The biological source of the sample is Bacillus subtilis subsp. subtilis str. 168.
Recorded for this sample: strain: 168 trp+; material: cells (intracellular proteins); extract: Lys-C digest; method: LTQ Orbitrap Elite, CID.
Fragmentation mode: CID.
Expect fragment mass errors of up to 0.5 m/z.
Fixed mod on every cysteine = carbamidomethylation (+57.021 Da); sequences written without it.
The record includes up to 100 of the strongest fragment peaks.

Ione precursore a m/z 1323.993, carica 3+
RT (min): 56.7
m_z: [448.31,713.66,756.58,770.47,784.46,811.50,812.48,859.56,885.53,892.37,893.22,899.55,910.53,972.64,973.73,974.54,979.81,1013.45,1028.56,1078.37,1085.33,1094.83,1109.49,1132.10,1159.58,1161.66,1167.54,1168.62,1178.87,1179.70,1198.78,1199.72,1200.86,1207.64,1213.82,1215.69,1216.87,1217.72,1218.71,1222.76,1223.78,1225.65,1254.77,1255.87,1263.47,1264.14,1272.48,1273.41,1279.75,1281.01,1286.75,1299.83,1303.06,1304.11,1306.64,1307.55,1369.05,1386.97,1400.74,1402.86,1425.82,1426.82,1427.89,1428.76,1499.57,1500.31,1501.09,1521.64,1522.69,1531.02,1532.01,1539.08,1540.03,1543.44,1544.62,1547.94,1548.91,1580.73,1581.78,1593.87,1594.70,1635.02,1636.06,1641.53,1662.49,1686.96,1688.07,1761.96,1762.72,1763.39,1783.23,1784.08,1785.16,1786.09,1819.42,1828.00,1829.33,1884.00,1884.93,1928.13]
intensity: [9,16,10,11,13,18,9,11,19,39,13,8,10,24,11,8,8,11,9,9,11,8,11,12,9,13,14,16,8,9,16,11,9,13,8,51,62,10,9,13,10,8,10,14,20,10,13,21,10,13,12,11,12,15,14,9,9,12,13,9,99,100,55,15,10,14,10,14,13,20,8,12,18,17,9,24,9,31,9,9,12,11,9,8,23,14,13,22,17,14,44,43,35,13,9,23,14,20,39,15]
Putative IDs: not identified
Precursor neutral mass: 3968.957 Da